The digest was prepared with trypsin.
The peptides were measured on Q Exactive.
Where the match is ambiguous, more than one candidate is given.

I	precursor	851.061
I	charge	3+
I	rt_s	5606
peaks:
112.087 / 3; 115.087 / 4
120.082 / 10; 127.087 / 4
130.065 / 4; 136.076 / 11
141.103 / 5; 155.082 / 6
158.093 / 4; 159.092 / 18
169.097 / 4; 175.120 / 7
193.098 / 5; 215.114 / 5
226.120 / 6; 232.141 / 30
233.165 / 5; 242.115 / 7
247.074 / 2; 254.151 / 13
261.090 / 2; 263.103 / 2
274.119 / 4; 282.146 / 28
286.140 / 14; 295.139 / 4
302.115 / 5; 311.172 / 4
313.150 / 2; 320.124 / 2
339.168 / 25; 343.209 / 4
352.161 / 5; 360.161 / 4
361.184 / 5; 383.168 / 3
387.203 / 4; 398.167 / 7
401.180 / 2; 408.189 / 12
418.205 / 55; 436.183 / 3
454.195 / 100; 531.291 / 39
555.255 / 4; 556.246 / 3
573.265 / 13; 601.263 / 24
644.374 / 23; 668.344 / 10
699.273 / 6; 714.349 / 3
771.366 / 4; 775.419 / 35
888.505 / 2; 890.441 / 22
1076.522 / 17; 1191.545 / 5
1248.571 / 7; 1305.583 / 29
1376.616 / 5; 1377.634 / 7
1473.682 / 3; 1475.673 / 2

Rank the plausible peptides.
[-17.0265]-QGLGDFIGYSGPAGGDWDMLIGEGR
Match probability: 99%

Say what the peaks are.
112.09 Imm-R-17; 120.08 Imm-F; 127.09 GP-28 internal; 136.08 Imm-Y; 141.10 PA-28 internal; 155.08 GP internal; 158.09 y1-17; 159.09 Imm-W; 169.10 PA internal; 175.12 y1; 215.11 y2-17; 226.12 GPA internal; 232.14 y2; 242.12 SGP internal; 247.07 DM internal; 254.15 a3; 263.10 DF internal; 274.12 DW-28 internal; 282.15 b3; 286.14 LGD internal; 302.12 DW internal; 311.17 a4; 313.15 SGPA internal; 320.12 GDF internal; 339.17 b4; 360.16 DML internal; 361.18 y3; 398.17 PAGGD internal; 401.18 y4-17; 418.21 y4; 436.18 b5-18; 454.20 b5; 531.29 y5; 573.27 a6; 601.26 b6; 644.37 y6; 714.35 b7; 771.37 b8; 775.42 y7; 890.44 y8; 1076.52 y9; 1191.55 y10; 1248.57 y11; 1305.58 y12; 1376.62 y13; 1473.68 y14

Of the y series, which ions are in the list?
y1, y2, y3, y4, y5, y6, y7, y8, y9, y10, y11, y12, y13 and y14.

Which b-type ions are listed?
b3, b4, b5, b6, b7 and b8.

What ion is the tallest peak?
The ion b5 accounts for m/z 454.195: the first 5 residues (QGLGD), charge 1+.

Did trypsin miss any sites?
Missed cleavages: none.